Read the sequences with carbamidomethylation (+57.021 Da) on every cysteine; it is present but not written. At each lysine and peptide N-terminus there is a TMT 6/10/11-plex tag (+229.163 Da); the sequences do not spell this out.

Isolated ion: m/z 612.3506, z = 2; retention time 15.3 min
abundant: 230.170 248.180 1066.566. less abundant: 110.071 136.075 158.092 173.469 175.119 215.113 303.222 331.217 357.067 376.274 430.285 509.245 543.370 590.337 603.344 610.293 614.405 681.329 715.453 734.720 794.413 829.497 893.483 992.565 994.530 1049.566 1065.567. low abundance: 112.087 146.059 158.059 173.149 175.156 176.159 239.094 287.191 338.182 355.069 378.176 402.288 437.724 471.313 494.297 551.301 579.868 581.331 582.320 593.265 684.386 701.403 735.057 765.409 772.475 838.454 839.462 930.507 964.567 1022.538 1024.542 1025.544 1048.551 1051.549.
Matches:
* TVLATGGYGR (0.99)
Modified residues: only the fixed ones
Elemental formula: C51[13C]4H91N14[15N]O16
Precursor mass error: -0.5 ppm
Bond coverage: 9 of 9
Protein match: Succinate dehydrogenase [ubiquinone] flavoprotein subunit, mitochondrial (CTHT_0057970, G0SCP6)
Residues: 253-262
Protein's organism: Chaetomium thermophilum
Neutral mass: 1222.687 Da
Peptide ends: one end was not made by the enzyme
Order not shown by the fragments: none
Peak assignments: 112.087 is imm. R-NH3; 136.075 is imm. Y; 158.092 is y1-NH3; 175.119 is y1; 215.113 is y2-NH3; 230.170 is cleaved tag; 303.222 is a1; 331.217 is b1; 378.176 is y3-NH3; 402.288 is a2; 430.285 is b2; 509.245 is y5; 543.370 is b3; 593.265 is y6-NH3; 603.344 is prec-H2O++; 610.293 is y6; 614.405 is b4; 681.329 is y7; 715.453 is b5; 772.475 is b6; 794.413 is y8; 829.497 is b7; 893.483 is y9; 964.567 is a8; 992.565 is b8

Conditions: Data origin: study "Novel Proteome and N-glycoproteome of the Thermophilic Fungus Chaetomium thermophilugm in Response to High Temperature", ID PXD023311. Origin (species): Thermochaetoides thermophila. Sample conditions: strain: CGMCC 3.17990; material: mycelium; medium: CCM medium; time: 3 days growth; temperature: 30, 50 and 55 °C mixed in one TMT set; fraction: 8. Enzyme: trypsin. How were the spectra acquired? On Q Exactive Plus, using HCD.